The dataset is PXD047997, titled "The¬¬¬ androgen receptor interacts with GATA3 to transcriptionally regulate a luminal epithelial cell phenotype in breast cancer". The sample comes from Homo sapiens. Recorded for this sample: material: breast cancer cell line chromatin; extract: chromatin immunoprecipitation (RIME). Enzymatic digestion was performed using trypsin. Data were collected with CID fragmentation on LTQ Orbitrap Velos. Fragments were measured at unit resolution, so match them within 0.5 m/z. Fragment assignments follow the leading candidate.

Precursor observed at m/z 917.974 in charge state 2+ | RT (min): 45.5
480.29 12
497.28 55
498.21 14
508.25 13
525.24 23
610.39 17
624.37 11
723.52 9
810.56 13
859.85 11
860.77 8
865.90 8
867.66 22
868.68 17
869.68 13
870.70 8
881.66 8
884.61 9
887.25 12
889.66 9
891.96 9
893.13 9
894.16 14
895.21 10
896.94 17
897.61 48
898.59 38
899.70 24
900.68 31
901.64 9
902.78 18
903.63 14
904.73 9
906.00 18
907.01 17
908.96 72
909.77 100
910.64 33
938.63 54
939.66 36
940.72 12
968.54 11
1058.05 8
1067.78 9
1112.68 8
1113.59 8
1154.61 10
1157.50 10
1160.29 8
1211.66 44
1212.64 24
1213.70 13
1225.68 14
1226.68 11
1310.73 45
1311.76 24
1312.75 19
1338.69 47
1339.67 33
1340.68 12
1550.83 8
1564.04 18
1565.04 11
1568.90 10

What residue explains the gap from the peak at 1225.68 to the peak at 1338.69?
Difference 113.01, in line with leucine or isoleucine (L/I) (residue mass 113.08).

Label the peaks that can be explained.
480.29	y4-NH3
497.28	y4
498.21	y4+i
508.25	b4-NH3
525.24	b4
610.39	y5
624.37	b5
723.52	y6
810.56	y7
867.66	y8
897.61	b8
908.96	parent-H2O²⁺
938.63	y9
939.66	y9+i
968.54	b9
1154.61	y11
1211.66	y12
1212.64	y12+i
1225.68	b12
1226.68	b12+i
1310.73	y13
1311.76	y13+i
1338.69	b13
1339.67	b13+i
1550.83	y15-NH3

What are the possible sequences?
[-17.0265]-QRQEVGSEAGSLLPQPR
Confidence: secure, 99%
Could also be: none in contention

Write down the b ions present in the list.
b4, b5, b8, b9, b12 and b13.

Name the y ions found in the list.
y4, y5, y6, y7, y8, y9, y11, y12 and y13.

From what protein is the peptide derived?
Transcription factor AP-2-beta (TFAP2B, Q92481), residues 110 to 126.

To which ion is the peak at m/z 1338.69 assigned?
At m/z 1338.69 the ion is b13, which denotes the first 13 residues (QRQEVGSEAGSLL), charge 1+.